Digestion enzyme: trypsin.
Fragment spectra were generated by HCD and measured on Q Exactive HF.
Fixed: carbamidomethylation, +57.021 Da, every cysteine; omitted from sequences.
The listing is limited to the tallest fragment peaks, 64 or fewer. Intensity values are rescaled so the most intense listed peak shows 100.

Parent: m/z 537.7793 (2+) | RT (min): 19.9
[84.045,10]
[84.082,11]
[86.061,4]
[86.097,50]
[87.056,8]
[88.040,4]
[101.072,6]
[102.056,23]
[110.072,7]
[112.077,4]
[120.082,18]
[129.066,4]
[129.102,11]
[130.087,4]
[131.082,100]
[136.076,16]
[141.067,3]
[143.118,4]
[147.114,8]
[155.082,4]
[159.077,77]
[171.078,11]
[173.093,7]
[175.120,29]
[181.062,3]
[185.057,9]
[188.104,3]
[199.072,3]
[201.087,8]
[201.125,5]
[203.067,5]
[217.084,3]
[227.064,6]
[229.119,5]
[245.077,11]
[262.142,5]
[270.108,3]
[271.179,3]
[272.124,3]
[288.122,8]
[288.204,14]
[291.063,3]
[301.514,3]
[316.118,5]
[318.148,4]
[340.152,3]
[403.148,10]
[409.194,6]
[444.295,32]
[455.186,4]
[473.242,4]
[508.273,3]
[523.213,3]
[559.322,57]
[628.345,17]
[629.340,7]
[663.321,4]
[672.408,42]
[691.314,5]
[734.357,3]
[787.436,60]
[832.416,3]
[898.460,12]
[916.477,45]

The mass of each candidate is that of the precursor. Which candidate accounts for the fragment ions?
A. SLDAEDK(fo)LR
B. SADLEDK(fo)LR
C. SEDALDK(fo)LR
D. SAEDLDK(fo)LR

Answer: D

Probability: 0.90
Explained peaks: {"imm(E-H2O)": 84.05, "imm(L/I)": 86.10, "imm(D)": 88.04, "imm(E)": 102.06, "a2+": 131.08, "b2-H2O+": 141.07, "b2+": 159.08, "int(AE-CO)": 173.09, "y1+": 175.12, "int(AE)": 201.09, "int(DL-CO)": 201.13, "int(ED-CO)": 217.08, "int(DL)": 229.12, "int(ED)": 245.08, "b3-H2O+": 270.11, "y2-NH3+": 271.18, "int(DK(fo))": 272.12, "b3+": 288.12, "y2+": 288.20, "b4+": 403.15, "y3+": 444.30, "y4+": 559.32, "y5+": 672.41, "y6+": 787.44, "y7-H2O+": 898.46, "y7+": 916.48}